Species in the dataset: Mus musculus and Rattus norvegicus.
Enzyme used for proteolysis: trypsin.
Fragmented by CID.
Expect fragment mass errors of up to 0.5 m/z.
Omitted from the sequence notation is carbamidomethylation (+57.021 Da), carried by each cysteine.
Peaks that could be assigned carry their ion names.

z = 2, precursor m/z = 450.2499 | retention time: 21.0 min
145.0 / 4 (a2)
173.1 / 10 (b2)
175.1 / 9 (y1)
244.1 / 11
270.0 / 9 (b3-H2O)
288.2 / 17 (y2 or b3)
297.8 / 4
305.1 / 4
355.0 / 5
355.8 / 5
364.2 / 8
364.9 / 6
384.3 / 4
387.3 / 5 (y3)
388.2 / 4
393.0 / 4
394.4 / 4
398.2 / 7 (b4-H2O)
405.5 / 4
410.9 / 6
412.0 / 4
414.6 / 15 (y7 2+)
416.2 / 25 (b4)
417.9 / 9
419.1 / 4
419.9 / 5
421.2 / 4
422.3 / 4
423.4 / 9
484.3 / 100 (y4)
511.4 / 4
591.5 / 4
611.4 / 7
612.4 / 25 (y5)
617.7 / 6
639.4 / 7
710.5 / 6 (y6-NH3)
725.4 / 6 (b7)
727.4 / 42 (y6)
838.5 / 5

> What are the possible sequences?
{"ATDQPVIR": "very strong"}

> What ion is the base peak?
m/z 484.3 is y4: the last 4 residues (PVIR), charge 1+.

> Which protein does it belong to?
Regulating synaptic membrane exocytosis protein 1 (Rims1, Q99NE5, Mus musculus), residues 972 to 979.

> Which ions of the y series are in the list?
y1, y3, y4, y5, y6 and y7.

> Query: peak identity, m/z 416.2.
The peak at m/z 416.2 comes from b4, that is, the first 4 residues (ATDQ), charge 1+.